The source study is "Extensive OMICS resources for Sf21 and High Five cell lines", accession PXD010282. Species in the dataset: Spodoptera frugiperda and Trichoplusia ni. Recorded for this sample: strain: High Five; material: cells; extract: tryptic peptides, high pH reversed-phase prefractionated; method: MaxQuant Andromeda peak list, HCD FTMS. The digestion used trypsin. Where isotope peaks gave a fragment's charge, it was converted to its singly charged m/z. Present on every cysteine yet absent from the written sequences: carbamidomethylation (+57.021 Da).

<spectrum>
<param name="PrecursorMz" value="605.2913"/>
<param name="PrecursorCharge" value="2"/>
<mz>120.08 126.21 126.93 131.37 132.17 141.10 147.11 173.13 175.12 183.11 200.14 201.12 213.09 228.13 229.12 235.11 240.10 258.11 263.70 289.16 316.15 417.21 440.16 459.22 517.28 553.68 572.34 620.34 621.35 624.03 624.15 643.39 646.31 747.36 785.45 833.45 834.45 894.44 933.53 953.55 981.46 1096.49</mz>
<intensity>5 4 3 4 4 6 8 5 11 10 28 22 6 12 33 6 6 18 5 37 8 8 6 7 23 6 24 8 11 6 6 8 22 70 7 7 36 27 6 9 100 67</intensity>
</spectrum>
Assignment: IDSFTEIDNR (prob. 99%)
PTMs: none | Molecular formula: C51H80N14O20 | Theoretical neutral mass: 1208.5673 Da | Precursor error: +0.6 ppm | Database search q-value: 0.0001 | Order not fixed by the main ion series: I7-D8
What each peak is:
y1+ +R: 175.12
y2+ +N: 289.16
y4+ +ID: 517.28
y5+ +E: 646.31
y6+ +T: 747.36
y7+ +F: 894.44
y8+ +S: 981.46
y9+ +D: 1096.49
b2+ +ID: 229.12
b3+ +S: 316.15
a2+: 201.12
SF internal: 235.11
immonium F: 120.08